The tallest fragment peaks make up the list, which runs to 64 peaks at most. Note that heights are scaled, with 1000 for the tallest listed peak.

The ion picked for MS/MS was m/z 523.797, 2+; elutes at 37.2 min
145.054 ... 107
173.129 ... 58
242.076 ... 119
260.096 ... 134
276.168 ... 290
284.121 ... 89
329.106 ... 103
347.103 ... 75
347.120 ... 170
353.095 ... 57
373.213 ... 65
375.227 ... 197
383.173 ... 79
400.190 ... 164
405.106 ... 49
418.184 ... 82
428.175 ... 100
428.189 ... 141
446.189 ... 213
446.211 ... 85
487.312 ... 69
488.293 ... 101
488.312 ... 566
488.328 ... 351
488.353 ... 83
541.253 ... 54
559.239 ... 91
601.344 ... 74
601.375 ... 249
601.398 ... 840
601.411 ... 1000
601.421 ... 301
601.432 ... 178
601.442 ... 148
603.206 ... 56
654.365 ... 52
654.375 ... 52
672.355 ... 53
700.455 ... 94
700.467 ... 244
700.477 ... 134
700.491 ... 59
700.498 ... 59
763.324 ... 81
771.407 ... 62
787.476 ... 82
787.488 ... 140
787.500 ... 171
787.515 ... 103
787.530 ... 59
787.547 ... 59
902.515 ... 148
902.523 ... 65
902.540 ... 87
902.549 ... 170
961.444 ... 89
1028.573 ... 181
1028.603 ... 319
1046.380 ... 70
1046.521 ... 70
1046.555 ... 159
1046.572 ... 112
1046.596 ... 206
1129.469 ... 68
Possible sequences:
1) GSDSVLLVTR	near certain
Share of listed intensity explained: 32%; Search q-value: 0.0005; Neutral mass: 1045.579 Da; Residues the ladder does not order: G1-S2, T9-R10
Fragment annotation: y2 276.168; y4 488.312; y5 601.398; y6 700.467; y7 787.500; y8 902.523; b4 347.120; b5 446.189; b7 672.355; b3-H2O 242.076; b4-H2O 329.106; b5-H2O 428.175; b6-H2O 541.253; parent 1046.572

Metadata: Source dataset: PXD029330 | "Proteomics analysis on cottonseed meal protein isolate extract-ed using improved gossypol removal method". The material is from Gossypium hirsutum. The study developed an alkaline extraction with an acidified ethanol gossypol-removal step to make a cottonseed meal protein isolate fit for human food. Label-free shotgun proteomics compared the isolate before and after gossypol removal, with three biological replicates each. Digestibility fractions from an in vitro pepsin and trypsin/chymotrypsin assay were also profiled. Sample details: material: cottonseed meal protein isolate; treatment: gossypol removal (phosphoric acid in ethanol). The protease used was trypsin. Data were collected on TripleTOF 6600.